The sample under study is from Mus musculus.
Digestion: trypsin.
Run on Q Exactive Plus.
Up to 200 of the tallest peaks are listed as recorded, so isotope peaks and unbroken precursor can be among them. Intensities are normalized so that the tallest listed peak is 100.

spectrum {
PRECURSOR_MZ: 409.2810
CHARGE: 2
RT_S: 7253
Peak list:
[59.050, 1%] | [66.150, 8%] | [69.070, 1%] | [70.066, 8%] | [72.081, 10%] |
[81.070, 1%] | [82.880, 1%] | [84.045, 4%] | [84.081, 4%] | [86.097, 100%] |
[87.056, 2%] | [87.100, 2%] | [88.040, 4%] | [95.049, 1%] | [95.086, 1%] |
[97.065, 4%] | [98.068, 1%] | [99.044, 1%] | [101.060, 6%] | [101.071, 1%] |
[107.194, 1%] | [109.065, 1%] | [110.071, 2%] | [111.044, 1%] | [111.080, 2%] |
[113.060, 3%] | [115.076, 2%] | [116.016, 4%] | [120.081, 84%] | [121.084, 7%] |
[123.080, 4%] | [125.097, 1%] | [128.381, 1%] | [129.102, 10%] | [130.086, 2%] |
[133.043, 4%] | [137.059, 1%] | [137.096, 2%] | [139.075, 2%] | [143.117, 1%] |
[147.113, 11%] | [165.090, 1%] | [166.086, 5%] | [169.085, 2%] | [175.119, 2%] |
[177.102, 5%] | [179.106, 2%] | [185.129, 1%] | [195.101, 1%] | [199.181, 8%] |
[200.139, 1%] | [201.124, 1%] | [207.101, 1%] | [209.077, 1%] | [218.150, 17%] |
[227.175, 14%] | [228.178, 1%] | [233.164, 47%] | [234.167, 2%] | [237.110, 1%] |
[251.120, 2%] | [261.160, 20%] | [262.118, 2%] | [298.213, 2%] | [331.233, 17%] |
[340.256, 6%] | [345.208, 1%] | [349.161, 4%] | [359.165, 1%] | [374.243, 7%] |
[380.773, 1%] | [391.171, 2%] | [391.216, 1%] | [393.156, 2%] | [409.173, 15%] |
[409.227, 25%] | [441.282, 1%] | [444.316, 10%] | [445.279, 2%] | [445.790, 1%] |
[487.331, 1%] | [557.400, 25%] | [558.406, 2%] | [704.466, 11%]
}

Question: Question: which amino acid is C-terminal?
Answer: Lysine, written K.

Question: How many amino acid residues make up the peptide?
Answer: Its length is 7 residues.

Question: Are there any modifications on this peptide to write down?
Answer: Modifications to report: none.

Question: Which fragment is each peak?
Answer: Imm-K-NH3 at 84.08; Imm-L/I at 86.10; Imm-L/I M+1 at 87.10; Imm-F at 120.08; Imm-F M+1 at 121.08; y1-H2O at 129.10; y1-NH3 at 130.09; y1 at 147.11; internal-LA at 185.13; internal-LI-CO at 199.18; y2-H2O at 200.14; y2-NH3 at 201.12; y2 at 218.15; internal-LI at 227.18; internal-LI M+1 at 228.18; a2 at 233.16; a2 M+1 at 234.17; b2 at 261.16; internal-ILA at 298.21; y3 at 331.23; internal-LIL at 340.26; b3 at 374.24; y4 at 444.32; b4 at 487.33; y5 at 557.40; y5 M+1 at 558.41; y6 at 704.47

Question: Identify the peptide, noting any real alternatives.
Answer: LFLILAK (prob. 99%)

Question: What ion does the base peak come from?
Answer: Ion: Imm-L/I. m/z: 86.097. Corresponds to the immonium ion of leucine or isoleucine.

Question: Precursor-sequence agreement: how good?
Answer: The m/z calculates to 409.2809, so the error is +0.2 ppm.

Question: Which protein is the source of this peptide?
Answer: AP-4 complex subunit beta-1 (Ap4b1, Q9WV76), residues 258 to 264; the same sequence is also encoded elsewhere (other genes: 2).